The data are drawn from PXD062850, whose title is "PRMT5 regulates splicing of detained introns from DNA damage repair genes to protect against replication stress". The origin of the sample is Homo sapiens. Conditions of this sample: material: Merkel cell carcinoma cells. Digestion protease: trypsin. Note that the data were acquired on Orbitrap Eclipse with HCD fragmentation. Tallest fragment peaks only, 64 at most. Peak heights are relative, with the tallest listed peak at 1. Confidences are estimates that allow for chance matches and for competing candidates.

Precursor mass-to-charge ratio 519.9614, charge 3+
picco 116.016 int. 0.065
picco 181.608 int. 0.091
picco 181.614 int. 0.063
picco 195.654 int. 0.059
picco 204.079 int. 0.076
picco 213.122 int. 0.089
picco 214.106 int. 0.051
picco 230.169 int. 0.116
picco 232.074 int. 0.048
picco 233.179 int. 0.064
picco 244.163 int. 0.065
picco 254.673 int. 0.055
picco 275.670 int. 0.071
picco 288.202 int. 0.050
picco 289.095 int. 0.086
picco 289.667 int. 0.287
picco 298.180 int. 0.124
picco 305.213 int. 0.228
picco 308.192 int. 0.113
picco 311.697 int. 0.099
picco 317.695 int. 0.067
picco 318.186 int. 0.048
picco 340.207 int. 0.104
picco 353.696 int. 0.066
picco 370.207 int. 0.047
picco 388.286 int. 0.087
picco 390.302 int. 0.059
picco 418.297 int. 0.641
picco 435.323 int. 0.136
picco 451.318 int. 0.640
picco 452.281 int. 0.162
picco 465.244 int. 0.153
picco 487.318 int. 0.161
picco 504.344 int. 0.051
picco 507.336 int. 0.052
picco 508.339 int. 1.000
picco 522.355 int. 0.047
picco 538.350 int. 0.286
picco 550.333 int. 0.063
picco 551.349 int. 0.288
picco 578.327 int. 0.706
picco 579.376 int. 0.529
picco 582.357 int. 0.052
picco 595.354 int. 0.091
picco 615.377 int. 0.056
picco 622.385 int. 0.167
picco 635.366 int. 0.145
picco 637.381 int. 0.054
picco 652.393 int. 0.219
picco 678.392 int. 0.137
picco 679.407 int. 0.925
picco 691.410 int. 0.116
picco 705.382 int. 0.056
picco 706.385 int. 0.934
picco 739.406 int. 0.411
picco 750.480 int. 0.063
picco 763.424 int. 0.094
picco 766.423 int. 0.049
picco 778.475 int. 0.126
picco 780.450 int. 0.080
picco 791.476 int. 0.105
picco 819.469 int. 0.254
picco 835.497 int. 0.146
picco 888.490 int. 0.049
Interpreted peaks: internal C[Carbamidomethyl]A-CO 204.079, internal C[Carbamidomethyl]A 232.074, y2++ 254.673, internal C[Carbamidomethyl]Q 289.095, cleaved tag 305.213, y4++ 370.207, a1+ 390.302, b1+ 418.297, y1+ 451.318, y2+ 508.339, a2+ 550.333, b2+ 578.327, y3+ 579.376, a3+ 678.392, b3+ 706.385, y4+ 739.406, a4+ 791.476, b4+ 819.469
Rank 1: [TMTpro]-LC[Carbamidomethyl]QLC[Carbamidomethyl]AGK[TMTpro], near certain, 99%
Formula: C54[13C]14H118N14[15N]4O18S2
Theoretical neutral mass: 1556.8664 Da
Explained intensity: 52%
Protein: Serotransferrin (TF, Q29443)
Measured neutral mass: 1556.862 Da
Residues whose order the peaks leave open: none
Likely also present: [TMTpro]-FVAGVGANSK[TMTpro], 3+, precursor 519.98. Ions: y2+ 538.350, b2+ 551.349, b3+ 622.385, y3+ 652.393, b4+ 679.407, b5+ 778.475, y5+ 780.450, b6+ 835.497